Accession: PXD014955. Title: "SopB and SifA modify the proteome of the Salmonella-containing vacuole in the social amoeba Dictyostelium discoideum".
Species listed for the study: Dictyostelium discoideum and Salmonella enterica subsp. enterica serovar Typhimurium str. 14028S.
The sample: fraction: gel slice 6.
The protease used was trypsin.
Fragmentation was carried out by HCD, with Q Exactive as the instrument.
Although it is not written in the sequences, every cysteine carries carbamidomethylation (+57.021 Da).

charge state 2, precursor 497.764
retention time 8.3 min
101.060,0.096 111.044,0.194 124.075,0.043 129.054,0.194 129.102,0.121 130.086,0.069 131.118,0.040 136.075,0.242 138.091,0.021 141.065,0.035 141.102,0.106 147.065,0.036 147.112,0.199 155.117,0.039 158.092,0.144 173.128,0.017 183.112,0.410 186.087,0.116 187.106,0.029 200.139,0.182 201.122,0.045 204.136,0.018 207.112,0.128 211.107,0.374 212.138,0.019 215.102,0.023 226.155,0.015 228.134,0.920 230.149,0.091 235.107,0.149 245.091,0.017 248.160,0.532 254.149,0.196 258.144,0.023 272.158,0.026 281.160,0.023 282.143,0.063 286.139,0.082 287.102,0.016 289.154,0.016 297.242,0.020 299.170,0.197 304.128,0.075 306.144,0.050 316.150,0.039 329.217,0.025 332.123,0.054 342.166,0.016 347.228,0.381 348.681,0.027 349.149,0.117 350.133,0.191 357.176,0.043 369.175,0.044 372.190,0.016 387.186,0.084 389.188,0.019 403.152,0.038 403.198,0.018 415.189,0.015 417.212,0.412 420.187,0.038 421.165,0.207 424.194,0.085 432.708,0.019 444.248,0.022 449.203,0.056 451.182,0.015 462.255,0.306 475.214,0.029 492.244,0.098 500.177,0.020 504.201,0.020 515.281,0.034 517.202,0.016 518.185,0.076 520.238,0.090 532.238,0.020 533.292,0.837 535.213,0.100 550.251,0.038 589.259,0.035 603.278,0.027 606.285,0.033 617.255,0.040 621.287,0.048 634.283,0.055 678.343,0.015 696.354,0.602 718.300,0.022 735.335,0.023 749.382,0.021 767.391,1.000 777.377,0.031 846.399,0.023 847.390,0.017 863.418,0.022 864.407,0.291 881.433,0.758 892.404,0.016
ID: INAYADVTK
Confidence: 0.99
Calculated monoisotopic mass: 993.5131 Da; Cleavages seen: 8 of 8; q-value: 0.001; Species: Dictyostelium discoideum
Fragment ions: 147.112 [y1 +K]; 248.160 [y2 +T]; 347.228 [y3 +V]; 462.255 [y4 +D]; 533.292 [y5 +A]; 696.354 [y6 +Y]; 348.681 [y6++]; 767.391 [y7 +A]; 881.433 [y8 +N]; 228.134 [b2 +IN]; 299.170 [b3 +A]; 129.102 [y1-H2O]; 130.086 [y1-NH3]; 230.149 [y2-H2O]; 329.217 [y3-H2O]; 444.248 [y4-H2O]; 515.281 [y5-H2O]; 258.144 [y5-H2O++]; 678.343 [y6-H2O]; 749.382 [y7-H2O]; 863.418 [y8-H2O]; 864.407 [y8-NH3]; 432.708 [y8-NH3++]; 211.107 [b2-NH3]; 281.160 [b3-H2O]; 282.143 [b3-NH3]; 200.139 [a2]; 158.092 [int NA-CO]; 173.128 [int VT-CO]; 183.112 [int VT-H2O]; 186.087 [int NA]; 187.106 [int DV-CO]; 201.122 [int VT]; 207.112 [int AY-CO]; 215.102 [int DV]; 235.107 [int AY]; 286.139 [int ADV]; 306.144 [int AYA]; 316.150 [int DVT]; 349.149 [int NAY]; 350.133 [int YAD]; 387.186 [int ADVT]; 420.187 [int NAYA]; 449.203 [int YADV]; 136.075 [imm(Y)]